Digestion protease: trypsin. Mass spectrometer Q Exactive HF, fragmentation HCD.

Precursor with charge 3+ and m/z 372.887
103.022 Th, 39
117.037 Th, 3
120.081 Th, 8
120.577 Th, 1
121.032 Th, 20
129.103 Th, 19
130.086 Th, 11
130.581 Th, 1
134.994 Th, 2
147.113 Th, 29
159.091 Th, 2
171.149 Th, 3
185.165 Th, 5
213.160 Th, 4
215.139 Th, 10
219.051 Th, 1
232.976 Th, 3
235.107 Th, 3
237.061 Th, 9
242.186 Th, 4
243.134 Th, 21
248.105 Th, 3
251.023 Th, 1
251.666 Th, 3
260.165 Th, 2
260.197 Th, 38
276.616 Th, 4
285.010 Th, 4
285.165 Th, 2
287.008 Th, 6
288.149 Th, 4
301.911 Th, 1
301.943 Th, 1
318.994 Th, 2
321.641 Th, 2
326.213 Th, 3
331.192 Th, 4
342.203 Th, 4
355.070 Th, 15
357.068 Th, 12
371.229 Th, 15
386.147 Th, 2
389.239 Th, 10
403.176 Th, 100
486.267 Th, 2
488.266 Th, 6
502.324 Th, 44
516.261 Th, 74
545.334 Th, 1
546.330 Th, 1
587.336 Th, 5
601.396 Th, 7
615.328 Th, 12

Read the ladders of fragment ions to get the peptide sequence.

The 3+ precursor ion, m/z 372.887, has neutral mass 1115.639 Da.

Beginning at water plus a proton (19.018), read the y ions from the C-terminus:
y1 147.113: +128.095 = K
y2 260.197: +113.084 = L/I
y3 389.239: +129.042 = E
y4 502.324: +113.085 = L/I
y5 601.396: +99.072 = V
What is left from the last y ion to MH+: 515.25 = an unread stretch

b series from the N-terminal end, starting value H+ (1.007):
b2 288.149: +287.142 = perhaps M + R, or T + W (order unknown)
b3 403.176: +115.027 = D
b4 516.261: +113.085 = L/I
b5 615.328: +99.067 = V

So far the sequence reads <287.142>DLVLELK, with masses in place of the unread parts. Any L could be I.

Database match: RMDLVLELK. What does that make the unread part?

The gap of 287.142 is RM, calculated 287.142.
Calculated mass 1115.637 Da; observed 1115.639 Da.

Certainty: secure
Identified fragments:
- b3, 403.176
- b4, 516.261
- y4, 502.324
- y2, 260.197
- y1, 147.113
- internal LE, 243.134
- y1-H2O, 129.103
- y3-H2O, 371.229
- b5, 615.328
- y1-NH3, 130.086
- y3, 389.239
- internal LE-CO, 215.139
- y5, 601.396
- a4, 488.266
- a5, 587.336
- internal LV-CO, 185.165
- internal LV, 213.160
- y2-H2O, 242.186
- b2, 288.149
- internal VLE, 342.203
- y4^2+, 251.666
- b3-NH3, 386.147